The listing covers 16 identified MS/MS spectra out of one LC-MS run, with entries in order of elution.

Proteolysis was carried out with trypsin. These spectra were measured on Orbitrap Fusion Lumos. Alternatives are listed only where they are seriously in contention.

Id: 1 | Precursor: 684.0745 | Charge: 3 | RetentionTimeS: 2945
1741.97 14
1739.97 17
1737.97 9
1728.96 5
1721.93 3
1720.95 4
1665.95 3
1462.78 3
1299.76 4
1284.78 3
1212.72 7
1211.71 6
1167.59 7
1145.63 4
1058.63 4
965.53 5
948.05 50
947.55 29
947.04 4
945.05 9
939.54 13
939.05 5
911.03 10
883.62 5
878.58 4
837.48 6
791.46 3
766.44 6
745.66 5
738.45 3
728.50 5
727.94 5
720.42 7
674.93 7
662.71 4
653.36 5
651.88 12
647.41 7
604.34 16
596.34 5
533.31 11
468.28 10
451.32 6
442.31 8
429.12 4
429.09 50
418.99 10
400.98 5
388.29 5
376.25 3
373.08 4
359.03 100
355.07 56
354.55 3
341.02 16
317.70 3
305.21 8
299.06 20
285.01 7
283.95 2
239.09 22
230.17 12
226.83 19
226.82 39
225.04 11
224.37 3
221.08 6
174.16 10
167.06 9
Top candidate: (tmtpro)-YQGLAQSDK(tmtpro)K(tmtpro)
How sure: 0.90
Formula: C73[13C]21H155N17[15N]6O26; Explained intensity: 11%; Neutral mass: 2049.202 Da
Matched peaks: {"tag ion": 305.21, "y2++": 442.31, "y1+": 451.32, "b1+": 468.28, "b2+": 596.34, "b3+": 653.36, "y8++": 727.94, "a4+": 738.45, "b4+": 766.44, "b9-H2O++": 791.46, "b5+": 837.48, "y2+": 883.62, "b6+": 965.53, "b8+": 1167.59, "y6+": 1284.78}

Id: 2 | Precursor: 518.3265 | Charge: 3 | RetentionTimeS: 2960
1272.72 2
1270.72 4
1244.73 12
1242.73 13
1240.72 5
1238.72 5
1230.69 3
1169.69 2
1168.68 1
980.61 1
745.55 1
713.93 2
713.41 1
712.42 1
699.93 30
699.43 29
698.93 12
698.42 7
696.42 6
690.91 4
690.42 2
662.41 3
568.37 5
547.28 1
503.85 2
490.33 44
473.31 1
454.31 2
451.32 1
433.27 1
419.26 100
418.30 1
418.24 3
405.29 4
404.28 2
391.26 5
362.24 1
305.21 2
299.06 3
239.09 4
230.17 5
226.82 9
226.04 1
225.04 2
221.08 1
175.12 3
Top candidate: (tmtpro)-GIK(tmtpro)VEVSGR
How sure: 0.90
Formula: C56[13C]14H123N15[15N]4O19; Explained intensity: 5%; Neutral mass: 1551.958 Da
Matched peaks: {"y1+": 175.12, "tag ion": 305.21, "b1+": 362.24, "y4+": 418.24, "b3++": 454.31, "b4++": 503.85, "y5+": 547.28, "b5++": 568.37}

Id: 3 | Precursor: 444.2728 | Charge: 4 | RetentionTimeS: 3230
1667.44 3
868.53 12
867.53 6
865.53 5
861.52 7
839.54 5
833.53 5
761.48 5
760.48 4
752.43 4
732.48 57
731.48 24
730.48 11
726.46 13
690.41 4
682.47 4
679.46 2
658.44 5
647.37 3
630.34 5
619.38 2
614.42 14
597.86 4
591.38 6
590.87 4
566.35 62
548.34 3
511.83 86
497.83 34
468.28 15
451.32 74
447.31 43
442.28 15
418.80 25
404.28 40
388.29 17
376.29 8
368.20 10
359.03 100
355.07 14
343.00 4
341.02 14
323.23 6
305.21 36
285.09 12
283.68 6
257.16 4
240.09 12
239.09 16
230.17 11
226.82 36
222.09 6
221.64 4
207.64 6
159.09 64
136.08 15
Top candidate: (tmtpro)-VK(tmtpro)GEWDK(tmtpro)
How sure: 0.99
Formula: C63[13C]21H135N13[15N]6O21; Explained intensity: 46%; Neutral mass: 1773.062 Da
Matched peaks: {"imm(W)": 159.09, "y2++": 283.68, "tag ion": 305.21, "y3-NH3++": 368.20, "a1+": 376.29, "b1+": 404.28, "b2++": 418.80, "b3++": 447.31, "y1+": 451.32, "b4++": 511.83, "y2-H2O+": 548.34, "y2+": 566.35, "int. K(tmtpro)GE": 619.38, "y3+": 752.43}

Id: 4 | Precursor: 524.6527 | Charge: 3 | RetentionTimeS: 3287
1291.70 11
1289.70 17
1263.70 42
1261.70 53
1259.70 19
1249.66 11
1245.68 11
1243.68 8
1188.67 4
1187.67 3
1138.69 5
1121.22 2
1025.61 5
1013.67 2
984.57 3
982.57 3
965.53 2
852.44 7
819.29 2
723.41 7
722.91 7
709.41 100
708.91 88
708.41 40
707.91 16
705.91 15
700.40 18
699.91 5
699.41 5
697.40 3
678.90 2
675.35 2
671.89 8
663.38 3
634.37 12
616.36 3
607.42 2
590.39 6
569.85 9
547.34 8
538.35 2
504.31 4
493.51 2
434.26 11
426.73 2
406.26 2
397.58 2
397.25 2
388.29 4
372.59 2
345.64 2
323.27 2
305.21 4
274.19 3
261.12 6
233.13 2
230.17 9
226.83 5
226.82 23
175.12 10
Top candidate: (tmtpro)-EISMSIK(tmtpro)R
How sure: 0.90
Formula: C56[13C]14H124N14[15N]4O19S; Explained intensity: 14%; Neutral mass: 1570.936 Da
Matched peaks: {"y1+": 175.12, "tag ion": 305.21, "a1+": 406.26, "b1+": 434.26, "y6-H2O++": 504.31, "b2+": 547.34, "y7++": 569.85, "y2-NH3+": 590.39, "y2+": 607.42, "b3-H2O+": 616.36, "b3+": 634.37, "b7++": 699.41, "b5+": 852.44, "b6+": 965.53, "y6+": 1025.61, "y7+": 1138.69}

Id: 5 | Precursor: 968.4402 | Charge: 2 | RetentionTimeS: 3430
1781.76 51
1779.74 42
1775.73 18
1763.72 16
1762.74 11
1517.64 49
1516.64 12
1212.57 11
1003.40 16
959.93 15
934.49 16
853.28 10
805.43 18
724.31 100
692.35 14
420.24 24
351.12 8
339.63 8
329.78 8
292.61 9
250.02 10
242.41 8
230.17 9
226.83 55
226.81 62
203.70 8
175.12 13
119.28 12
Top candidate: (tmtpro)-DGNTIEYDGMTMER
How sure: 0.90
Formula: C73[13C]7H127N19[15N]2O30S2; Explained intensity: 35%; Neutral mass: 1934.866 Da
Matched peaks: {"y1+": 175.12, "b1+": 420.24, "b4+": 692.35, "y6+": 724.31, "b5+": 805.43, "b6+": 934.49, "prec-NH3++": 959.93, "b8+": 1212.57, "y13+": 1516.64}

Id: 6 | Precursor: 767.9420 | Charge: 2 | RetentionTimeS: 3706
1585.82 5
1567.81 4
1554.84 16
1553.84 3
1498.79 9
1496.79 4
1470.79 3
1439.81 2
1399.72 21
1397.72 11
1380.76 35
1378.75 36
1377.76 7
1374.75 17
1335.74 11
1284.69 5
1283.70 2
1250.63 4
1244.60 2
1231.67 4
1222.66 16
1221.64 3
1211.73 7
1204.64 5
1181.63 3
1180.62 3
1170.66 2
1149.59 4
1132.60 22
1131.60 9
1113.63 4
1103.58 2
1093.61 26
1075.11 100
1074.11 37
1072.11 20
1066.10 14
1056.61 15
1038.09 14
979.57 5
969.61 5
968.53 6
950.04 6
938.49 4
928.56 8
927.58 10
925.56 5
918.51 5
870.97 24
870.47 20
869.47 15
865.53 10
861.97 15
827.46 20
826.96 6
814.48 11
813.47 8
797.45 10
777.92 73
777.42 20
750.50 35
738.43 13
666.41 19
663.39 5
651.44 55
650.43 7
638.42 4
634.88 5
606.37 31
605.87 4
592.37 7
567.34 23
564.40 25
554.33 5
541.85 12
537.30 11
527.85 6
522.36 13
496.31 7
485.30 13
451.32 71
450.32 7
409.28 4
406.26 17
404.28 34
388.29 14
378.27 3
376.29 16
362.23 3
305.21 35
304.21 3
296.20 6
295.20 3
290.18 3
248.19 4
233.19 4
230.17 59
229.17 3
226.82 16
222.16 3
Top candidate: (tmtpro)-VYVMSEAK(tmtpro)
How sure: 0.99
Formula: C57[13C]14H117N11[15N]4O19S; Explained intensity: 19%; Neutral mass: 1533.869 Da
Matched peaks: {"tag ion": 305.21, "a1+": 376.29, "b1+": 404.28, "y1+": 451.32, "y2+": 522.36, "b2+": 567.34, "a3+": 638.42, "b3+": 666.41, "y4+": 738.43, "b4+": 797.45, "y5+": 869.47, "y6+": 968.53, "y7+": 1131.60}
Looks chimeric with: (tmtpro)-TMK(tmtpro)LEGGNDVSLK(tmtpro) [z=3] - b2+ 537.30, y2+ 564.40, y3+ 651.44, y4+ 750.50, y5+ 865.53, b3+ 969.61, y6+ 979.57, y8+ 1093.61, b5+ 1211.73, y9+ 1222.66, y10+ 1335.74, b8+ 1439.81, b9+ 1554.84

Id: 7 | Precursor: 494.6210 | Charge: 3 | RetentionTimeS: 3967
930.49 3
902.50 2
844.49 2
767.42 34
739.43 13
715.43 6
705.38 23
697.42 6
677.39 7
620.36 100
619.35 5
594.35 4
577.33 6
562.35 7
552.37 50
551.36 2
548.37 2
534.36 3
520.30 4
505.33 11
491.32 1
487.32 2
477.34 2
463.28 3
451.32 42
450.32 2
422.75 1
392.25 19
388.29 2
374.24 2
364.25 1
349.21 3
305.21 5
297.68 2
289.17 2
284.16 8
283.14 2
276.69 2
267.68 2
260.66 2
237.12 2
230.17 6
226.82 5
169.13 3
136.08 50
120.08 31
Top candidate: (tmtpro)-SIDFYTK(tmtpro)
How sure: 0.99
Formula: C57[13C]14H110N10[15N]4O19; Explained intensity: 79%; Neutral mass: 1480.841 Da
Matched peaks: {"imm(F)": 120.08, "imm(Y)": 136.08, "y2-H2O++": 267.68, "y2++": 276.69, "tag ion": 305.21, "y3-H2O++": 349.21, "a1+": 364.25, "b1+": 392.25, "y4-H2O++": 422.75, "y1+": 451.32, "a2+": 477.34, "b2-H2O+": 487.32, "b2+": 505.33, "y2-H2O+": 534.36, "y2+": 552.37, "b3+": 620.36, "y3-H2O+": 697.42, "y3+": 715.43, "a4+": 739.43, "b4+": 767.42, "y4-H2O+": 844.49, "a5+": 902.50, "b5+": 930.49}

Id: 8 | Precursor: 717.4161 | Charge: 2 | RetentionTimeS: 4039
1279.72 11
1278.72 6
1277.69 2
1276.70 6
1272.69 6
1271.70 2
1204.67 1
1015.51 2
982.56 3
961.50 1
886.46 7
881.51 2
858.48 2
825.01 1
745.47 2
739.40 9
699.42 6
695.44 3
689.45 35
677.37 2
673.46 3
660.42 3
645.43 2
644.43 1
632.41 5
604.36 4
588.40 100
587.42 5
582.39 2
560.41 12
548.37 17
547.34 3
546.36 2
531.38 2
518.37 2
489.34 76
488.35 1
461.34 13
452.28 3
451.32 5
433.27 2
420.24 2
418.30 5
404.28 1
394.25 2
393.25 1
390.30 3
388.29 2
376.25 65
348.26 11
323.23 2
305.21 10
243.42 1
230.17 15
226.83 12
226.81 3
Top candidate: (tmtpro)-FTGEFPK(tmtpro)
How sure: 0.90
Formula: C56[13C]14H106N10[15N]4O17; Explained intensity: 12%; Neutral mass: 1432.818 Da
Matched peaks: {"tag ion": 305.21, "y1+": 451.32, "b1+": 452.28, "y2+": 548.37, "y3+": 695.44, "b4+": 739.40, "y5+": 881.51, "b5+": 886.46, "y6+": 982.56}

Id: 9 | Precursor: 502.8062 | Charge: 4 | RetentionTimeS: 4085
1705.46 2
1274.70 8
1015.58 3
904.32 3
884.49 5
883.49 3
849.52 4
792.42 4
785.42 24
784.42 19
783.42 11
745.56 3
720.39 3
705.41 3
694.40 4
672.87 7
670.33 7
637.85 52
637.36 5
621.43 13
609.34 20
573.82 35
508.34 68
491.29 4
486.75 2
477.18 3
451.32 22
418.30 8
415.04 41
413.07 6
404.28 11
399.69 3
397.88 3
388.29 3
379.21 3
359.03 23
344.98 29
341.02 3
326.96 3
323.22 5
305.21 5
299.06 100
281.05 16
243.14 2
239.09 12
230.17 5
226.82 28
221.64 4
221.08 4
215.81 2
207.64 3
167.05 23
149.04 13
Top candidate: (tmtpro)-RAIAEATEAGLLGK(tmtpro)
How sure: 0.99
Formula: C76[13C]14H156N20[15N]4O26; Explained intensity: 33%; Neutral mass: 2007.196 Da
Matched peaks: {"tag ion": 305.21, "b3++": 323.22, "y1+": 451.32, "y2+": 508.34, "b8++": 573.82, "b9++": 609.34, "y3+": 621.43, "b10++": 637.85, "b10+": 1274.70}

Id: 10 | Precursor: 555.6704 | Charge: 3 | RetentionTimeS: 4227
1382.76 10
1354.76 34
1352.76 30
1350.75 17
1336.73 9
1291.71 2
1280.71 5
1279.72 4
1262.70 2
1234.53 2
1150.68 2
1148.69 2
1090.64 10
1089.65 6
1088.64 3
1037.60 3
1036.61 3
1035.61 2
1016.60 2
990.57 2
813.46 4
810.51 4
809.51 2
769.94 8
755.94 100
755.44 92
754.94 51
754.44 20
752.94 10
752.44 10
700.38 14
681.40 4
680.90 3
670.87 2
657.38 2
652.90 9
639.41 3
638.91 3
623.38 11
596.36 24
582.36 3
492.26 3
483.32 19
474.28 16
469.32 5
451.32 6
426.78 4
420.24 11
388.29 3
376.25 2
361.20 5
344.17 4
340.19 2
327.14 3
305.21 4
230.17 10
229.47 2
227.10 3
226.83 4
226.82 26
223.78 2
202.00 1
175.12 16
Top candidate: (tmtpro)-DK(tmtpro)LPELWR
How sure: 0.99
Formula: C65[13C]14H127N15[15N]4O19; Explained intensity: 21%; Neutral mass: 1663.989 Da
Matched peaks: {"y1+": 175.12, "tag ion": 305.21, "int. LPE": 340.19, "y2-NH3+": 344.17, "y2+": 361.20, "b1+": 420.24, "b2++": 426.78, "y3+": 474.28, "b3++": 483.32, "b5++": 596.36, "y7++": 623.38, "b6++": 652.90, "y5+": 700.38, "y6+": 813.46}

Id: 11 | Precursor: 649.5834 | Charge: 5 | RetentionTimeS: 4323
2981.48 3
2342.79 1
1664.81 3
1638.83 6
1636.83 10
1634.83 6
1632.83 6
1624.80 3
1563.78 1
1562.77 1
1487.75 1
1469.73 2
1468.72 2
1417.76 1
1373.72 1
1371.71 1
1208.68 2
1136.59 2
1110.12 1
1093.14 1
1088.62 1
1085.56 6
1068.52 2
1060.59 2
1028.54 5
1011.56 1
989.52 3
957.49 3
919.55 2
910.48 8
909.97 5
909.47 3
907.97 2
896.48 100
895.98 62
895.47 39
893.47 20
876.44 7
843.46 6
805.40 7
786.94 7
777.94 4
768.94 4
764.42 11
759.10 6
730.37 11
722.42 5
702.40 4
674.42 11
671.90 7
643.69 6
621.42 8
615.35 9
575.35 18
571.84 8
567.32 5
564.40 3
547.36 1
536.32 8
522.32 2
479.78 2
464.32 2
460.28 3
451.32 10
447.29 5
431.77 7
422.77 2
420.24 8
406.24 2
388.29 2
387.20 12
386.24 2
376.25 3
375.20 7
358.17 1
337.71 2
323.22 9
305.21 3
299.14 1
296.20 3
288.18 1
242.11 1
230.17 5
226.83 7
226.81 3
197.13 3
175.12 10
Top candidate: (tmtpro)-AAQVPVVVAVNK(tmtpro)IDK(tmtpro)PEADPDR
How sure: 0.90
Formula: C126[13C]21H246N32[15N]6O42; Explained intensity: 13%; Neutral mass: 3242.881 Da
Matched peaks: {"y1+": 175.12, "tag ion": 305.21, "b1+": 376.25, "y3+": 387.20, "b2+": 447.29, "a3+": 547.36, "b3+": 575.35, "b4+": 674.42, "y13+++": 702.40, "y15+++": 759.10, "y14++": 1088.62}

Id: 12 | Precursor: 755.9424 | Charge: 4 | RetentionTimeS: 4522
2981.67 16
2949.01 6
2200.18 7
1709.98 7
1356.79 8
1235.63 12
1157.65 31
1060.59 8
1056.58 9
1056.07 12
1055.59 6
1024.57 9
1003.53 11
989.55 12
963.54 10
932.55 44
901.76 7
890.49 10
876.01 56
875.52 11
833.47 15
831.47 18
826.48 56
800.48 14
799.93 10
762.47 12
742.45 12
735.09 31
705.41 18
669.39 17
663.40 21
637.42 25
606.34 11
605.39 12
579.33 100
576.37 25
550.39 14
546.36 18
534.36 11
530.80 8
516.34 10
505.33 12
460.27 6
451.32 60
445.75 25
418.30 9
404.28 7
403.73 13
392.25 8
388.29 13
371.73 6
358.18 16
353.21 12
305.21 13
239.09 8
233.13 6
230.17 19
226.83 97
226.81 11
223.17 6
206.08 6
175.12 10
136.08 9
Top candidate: (tmtpro)-SLAEQGVTK(tmtpro)EVIPPYYSVK(tmtpro)
How sure: 0.99
Formula: C121[13C]21H229N25[15N]6O39; Explained intensity: 55%; Neutral mass: 3019.740 Da
Matched peaks: {"imm(Y)": 136.08, "tag ion": 305.21, "int. PPY": 358.18, "b1+": 392.25, "y1+": 451.32, "b2+": 505.33, "int. TK(tmtpro)-H2O": 516.34, "y6++": 530.80, "int. TK(tmtpro)": 534.36, "y2+": 550.39, "b3+": 576.37, "y7++": 579.33, "y3+": 637.42, "int. TK(tmtpro)E": 663.40, "b4+": 705.41, "int. VTK(tmtpro)E": 762.47, "y4+": 800.48, "b10++": 826.48, "b5+": 833.47, "b11++": 876.01, "b6+": 890.49, "b12++": 932.55, "y5+": 963.54, "b7+": 989.55, "y6+": 1060.59, "y7+": 1157.65}

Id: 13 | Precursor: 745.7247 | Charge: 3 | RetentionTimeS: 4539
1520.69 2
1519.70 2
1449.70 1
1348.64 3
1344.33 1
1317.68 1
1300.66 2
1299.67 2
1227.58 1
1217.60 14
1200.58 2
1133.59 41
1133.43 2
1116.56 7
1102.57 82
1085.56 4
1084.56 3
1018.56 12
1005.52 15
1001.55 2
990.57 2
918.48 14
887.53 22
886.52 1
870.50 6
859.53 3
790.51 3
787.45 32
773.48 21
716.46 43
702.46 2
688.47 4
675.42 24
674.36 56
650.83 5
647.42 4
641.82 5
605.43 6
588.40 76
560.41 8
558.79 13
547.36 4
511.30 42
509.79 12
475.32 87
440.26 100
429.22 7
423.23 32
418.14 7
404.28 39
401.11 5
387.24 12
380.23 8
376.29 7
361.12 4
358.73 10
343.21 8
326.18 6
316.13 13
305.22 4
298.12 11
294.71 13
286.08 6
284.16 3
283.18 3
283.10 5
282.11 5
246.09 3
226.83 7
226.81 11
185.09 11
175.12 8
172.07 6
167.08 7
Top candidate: (tmtpro)-VALQGNMDPSMLYAPPAR
How sure: 0.99
Formula: C92[13C]7H160N24[15N]2O28S2; Explained intensity: 83%; Neutral mass: 2234.152 Da
Matched peaks: {"int. PS-H2O": 167.08, "int. GN": 172.07, "y1+": 175.12, "int. PS": 185.09, "int. NM": 246.09, "int. PSM-H2O": 298.12, "tag ion": 305.22, "int. PSM": 316.13, "y3-NH3+": 326.18, "y3+": 343.21, "int. NMD": 361.12, "a1+": 376.29, "b1+": 404.28, "int. GNMD": 418.14, "y4-NH3+": 423.23, "int. PSML": 429.22, "y4+": 440.26, "b2+": 475.32, "y5+": 511.30, "a3+": 560.41, "b3+": 588.40, "y6+": 674.36, "a4+": 688.47, "b4+": 716.46, "b5+": 773.48, "y7+": 787.45, "a6+": 859.53, "b6-NH3+": 870.50, "b6+": 887.53, "y8+": 918.48, "a7+": 990.57, "b7-NH3+": 1001.55, "y9+": 1005.52, "b7+": 1018.56, "y10-H2O+": 1084.56, "y10+": 1102.57, "b8-NH3+": 1116.56, "b8+": 1133.59, "y11-NH3+": 1200.58, "y11+": 1217.60, "b10-H2O+": 1299.67, "b10-NH3+": 1300.66, "b10+": 1317.68, "y12+": 1348.64, "y14+": 1519.70, "y14+ isotope": 1520.69}

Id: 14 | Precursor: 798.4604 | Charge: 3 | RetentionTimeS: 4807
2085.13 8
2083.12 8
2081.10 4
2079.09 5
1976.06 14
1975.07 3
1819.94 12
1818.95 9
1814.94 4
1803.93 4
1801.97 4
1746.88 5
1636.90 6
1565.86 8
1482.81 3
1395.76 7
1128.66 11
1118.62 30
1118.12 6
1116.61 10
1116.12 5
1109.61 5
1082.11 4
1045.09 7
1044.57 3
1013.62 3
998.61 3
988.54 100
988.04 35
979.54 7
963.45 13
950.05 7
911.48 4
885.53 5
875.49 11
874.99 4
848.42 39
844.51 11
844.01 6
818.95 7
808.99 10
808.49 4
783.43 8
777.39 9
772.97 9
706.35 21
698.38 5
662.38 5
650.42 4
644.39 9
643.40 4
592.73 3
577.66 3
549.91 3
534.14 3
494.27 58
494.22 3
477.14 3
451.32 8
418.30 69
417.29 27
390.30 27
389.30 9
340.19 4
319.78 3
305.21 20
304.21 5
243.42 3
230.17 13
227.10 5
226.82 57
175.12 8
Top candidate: (tmtpro)-IPELAGIK(tmtpro)DAAPDATFR
How sure: 0.99
Formula: C96[13C]14H179N23[15N]4O31; Explained intensity: 56%; Neutral mass: 2392.359 Da
Matched peaks: {"y1+": 175.12, "int. PE": 227.10, "tag ion": 305.21, "int. PEL": 340.19, "a1+": 390.30, "b1+": 418.30, "y4+": 494.27, "b3+": 644.39, "y10++": 698.38, "y6+": 706.35, "y7+": 777.39, "y12++": 783.43, "b10++": 808.99, "y13++": 818.95, "b11++": 844.51, "y8+": 848.42, "y14++": 875.49, "b6+": 885.53, "y9+": 963.45, "y16-H2O++": 979.54, "y16++": 988.54, "b7+": 998.61, "y10+": 1395.76, "y12+": 1565.86, "y13+": 1636.90, "y16+": 1976.06}

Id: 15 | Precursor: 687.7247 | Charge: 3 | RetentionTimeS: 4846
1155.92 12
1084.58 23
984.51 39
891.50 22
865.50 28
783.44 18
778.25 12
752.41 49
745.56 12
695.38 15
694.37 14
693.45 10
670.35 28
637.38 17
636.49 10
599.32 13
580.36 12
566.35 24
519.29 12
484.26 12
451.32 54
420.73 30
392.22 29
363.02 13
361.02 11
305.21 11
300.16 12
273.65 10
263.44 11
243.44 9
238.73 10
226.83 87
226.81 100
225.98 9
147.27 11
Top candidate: (tmtpro)-FM(ox)ALGSGVIIDADK(tmtpro)
How sure: 0.99
Formula: C80[13C]14H155N17[15N]4O27S; Explained intensity: 35%; Neutral mass: 2060.152 Da
Matched peaks: {"tag ion": 305.21, "y1+": 451.32, "y2+": 566.35, "b2+": 599.32, "y3+": 637.38, "b3+": 670.35, "y4+": 752.41, "b4+": 783.44, "y5+": 865.50, "b7+": 984.51}

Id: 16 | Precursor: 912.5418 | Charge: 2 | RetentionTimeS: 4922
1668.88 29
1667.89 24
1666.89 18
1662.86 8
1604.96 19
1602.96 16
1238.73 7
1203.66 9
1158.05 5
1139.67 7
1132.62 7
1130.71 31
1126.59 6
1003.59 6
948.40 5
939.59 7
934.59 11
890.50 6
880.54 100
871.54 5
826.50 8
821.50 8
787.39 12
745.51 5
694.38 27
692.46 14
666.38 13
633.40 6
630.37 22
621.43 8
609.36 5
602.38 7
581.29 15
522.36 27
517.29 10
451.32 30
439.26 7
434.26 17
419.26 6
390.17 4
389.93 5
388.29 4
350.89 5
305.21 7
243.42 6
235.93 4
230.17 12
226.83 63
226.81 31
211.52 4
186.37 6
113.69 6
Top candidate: (tmtpro)-EM(ox)LPVLEAVAK(tmtpro)
How sure: 0.99
Formula: C70[13C]14H144N14[15N]4O23S; Explained intensity: 53%; Neutral mass: 1823.069 Da
Matched peaks: {"tag ion": 305.21, "b1+": 434.26, "int. PVLE": 439.26, "y1+": 451.32, "b2-CH4SO+": 517.29, "y2+": 522.36, "b2+": 581.29, "int. PVLEAV": 609.36, "y3+": 621.43, "a3+": 666.38, "y4+": 692.46, "b3+": 694.38, "y5+": 821.50, "b5-CH4SO+": 826.50, "prec-CH4SO++": 880.54, "b5+": 890.50, "y6+": 934.59, "b6-CH4SO+": 939.59, "b6+": 1003.59, "y8+": 1130.71, "b7+": 1132.62, "b8-CH4SO+": 1139.67, "b8+": 1203.66, "b9-CH4SO+": 1238.73}